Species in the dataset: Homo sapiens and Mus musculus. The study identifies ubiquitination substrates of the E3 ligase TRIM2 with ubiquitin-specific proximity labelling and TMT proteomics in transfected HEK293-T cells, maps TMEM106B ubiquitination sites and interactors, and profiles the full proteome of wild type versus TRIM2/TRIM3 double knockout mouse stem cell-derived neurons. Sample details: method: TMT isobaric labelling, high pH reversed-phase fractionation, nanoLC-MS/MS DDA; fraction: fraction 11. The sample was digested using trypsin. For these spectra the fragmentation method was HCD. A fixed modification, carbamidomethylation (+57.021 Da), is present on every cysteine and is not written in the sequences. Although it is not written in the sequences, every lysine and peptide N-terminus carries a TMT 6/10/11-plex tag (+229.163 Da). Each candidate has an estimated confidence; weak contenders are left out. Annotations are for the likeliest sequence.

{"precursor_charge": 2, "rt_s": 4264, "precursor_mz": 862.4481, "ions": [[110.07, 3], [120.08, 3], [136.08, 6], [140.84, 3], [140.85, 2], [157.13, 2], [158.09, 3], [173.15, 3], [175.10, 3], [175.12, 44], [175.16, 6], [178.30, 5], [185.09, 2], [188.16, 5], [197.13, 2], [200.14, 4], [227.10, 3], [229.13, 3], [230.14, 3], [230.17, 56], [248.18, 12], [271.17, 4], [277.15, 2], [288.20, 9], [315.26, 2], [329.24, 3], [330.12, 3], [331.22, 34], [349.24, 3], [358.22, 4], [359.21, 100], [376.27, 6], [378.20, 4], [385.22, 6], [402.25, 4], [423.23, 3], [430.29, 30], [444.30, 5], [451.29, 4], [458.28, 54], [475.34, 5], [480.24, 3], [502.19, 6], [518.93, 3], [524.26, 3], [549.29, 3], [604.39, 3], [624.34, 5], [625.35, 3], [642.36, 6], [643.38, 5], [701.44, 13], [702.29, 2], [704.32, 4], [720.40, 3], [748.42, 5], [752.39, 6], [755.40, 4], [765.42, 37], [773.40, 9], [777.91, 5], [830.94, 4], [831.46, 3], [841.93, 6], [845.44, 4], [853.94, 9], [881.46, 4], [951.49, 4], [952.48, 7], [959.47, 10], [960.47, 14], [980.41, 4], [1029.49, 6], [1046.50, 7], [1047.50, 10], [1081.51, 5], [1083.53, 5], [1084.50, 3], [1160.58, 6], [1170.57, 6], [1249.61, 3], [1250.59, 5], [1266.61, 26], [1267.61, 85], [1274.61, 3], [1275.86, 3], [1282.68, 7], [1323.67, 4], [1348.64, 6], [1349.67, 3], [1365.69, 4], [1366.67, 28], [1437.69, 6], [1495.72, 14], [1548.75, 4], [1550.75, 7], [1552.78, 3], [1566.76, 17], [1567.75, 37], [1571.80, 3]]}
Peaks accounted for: 359.21 [b1] | 230.17 [whole tag] | 458.28 [b2] | 175.12 [y1] | 765.42 [y6] | 331.22 [a1] | 430.29 [a2] | 1266.61 [y11] | 959.47 [b7] | 288.20 [y2] | 853.94 [parent-17^2+] | 773.40 [b5] | 1046.50 [b8] | 385.22 [y3-17] | 136.08 [imm. Y] | 502.19 [internal PSMAD] | 642.36 [b4] | 1348.64 [y12-17] | 271.17 [y2-17] | 1365.69 [y12] | 402.25 [y3] | 951.49 [y8] | 755.40 [b5-18] | 158.09 [y1-17] | 185.09 [internal PS] | 197.13 [internal VP]
Candidates:
- EVPSMADSLYNIR (prob. 0.99)
Modified residues: only the fixed ones
Chemical formula: C72[13C]4H123N18[15N]O24S
Theoretical neutral mass: 1722.8814 Da
Precursor error: +0.2 ppm
Share of listed intensity explained: 50%
Bond coverage: 9 of 12
Protein: Calmodulin-regulated spectrin-associated protein 1 (Camsap1, A2AHC3)
Location: 274-286
Residues whose order the peaks leave open: P3-S4, A6-D7, L9-Y10